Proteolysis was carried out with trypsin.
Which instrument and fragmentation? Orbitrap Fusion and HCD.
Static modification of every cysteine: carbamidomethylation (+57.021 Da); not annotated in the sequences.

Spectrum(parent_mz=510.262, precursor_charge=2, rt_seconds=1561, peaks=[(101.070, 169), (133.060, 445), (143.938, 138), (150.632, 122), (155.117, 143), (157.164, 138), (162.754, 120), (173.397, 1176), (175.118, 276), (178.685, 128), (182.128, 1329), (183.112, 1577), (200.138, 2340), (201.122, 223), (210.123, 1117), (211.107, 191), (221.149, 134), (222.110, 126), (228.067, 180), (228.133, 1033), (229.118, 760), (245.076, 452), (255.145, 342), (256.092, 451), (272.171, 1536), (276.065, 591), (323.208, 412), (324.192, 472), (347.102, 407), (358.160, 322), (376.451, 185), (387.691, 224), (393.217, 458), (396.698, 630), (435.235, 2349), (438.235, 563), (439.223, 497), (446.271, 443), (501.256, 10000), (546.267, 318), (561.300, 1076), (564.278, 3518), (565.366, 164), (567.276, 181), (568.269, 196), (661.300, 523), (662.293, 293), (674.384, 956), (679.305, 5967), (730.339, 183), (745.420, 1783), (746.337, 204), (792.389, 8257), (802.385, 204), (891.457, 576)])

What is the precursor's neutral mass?
(m/z − 1.00728) × 2 = 1018.509 Da.

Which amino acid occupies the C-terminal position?
Arginine [R].

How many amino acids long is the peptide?
It has 8 residues.

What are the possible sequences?
QVLDEYPR [99%]

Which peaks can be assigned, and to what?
[(101.07, "a1"), (175.12, "y1"), (200.14, "a2"), (201.12, "int(LD-CO)"), (210.12, "b2-H2O"), (211.11, "b2-NH3"), (228.13, "b2"), (229.12, "int(LD)"), (245.08, "int(DE)"), (255.15, "y2-NH3"), (272.17, "y2"), (323.21, "b3-H2O"), (324.19, "b3-NH3"), (358.16, "int(LDE)"), (387.69, "y6-H2O(2+)"), (396.70, "y6(2+)"), (435.24, "y3"), (438.24, "b4-H2O"), (439.22, "b4-NH3"), (501.26, "precursor-H2O(2+)"), (546.27, "y4-H2O"), (564.28, "y4"), (567.28, "b5-H2O"), (661.30, "y5-H2O"), (679.31, "y5"), (730.34, "b6-H2O"), (792.39, "y6"), (891.46, "y7")]

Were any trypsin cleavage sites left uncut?
Zero missed sites.